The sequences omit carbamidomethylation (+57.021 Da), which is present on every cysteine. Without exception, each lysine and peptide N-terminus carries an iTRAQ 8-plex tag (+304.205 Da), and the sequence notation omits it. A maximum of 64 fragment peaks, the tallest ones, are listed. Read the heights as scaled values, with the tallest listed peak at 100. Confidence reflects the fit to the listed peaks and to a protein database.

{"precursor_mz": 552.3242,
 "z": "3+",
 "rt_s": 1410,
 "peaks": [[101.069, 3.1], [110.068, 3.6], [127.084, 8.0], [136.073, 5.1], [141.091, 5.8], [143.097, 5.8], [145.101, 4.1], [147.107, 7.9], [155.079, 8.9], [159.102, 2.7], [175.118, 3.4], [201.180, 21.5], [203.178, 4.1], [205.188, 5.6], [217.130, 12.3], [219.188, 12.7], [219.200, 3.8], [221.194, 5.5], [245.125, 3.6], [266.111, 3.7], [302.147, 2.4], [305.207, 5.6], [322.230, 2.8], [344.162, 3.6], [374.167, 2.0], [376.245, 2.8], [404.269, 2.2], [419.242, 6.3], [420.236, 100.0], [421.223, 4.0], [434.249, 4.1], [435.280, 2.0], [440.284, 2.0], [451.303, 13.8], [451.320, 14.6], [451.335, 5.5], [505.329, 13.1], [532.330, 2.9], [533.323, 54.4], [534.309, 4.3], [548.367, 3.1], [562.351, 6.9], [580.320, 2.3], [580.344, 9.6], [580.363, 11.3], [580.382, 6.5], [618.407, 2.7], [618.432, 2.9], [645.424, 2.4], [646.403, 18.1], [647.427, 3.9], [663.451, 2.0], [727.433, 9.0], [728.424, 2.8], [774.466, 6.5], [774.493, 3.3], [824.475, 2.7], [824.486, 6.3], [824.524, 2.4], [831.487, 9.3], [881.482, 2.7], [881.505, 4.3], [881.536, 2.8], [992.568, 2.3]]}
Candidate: DIIQGPFEK
Confidence: 99%
Mods: only the fixed ones
Calculated monoisotopic mass: 1653.9551 Da
Error: -2.6 ppm
Explained intensity: 51%
Peaks accounted for:
420.236  b1
451.320  y1
505.329  a2
533.323  b2
562.351  y2-H2O
580.363  y2
618.407  a3
646.403  b3
727.433  y3
774.466  b4
824.486  y4
831.487  b5
881.505  y5

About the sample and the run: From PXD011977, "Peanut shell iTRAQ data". The specimen is from Arachis hypogaea. Experimental condition: run type: fraction series; material: shell; extract: high-pH reversed-phase peptide fraction; itraq channels: mixed treatment conditions. Proteins were proteolysed with trypsin. Acquisition instrument: TripleTOF 5600.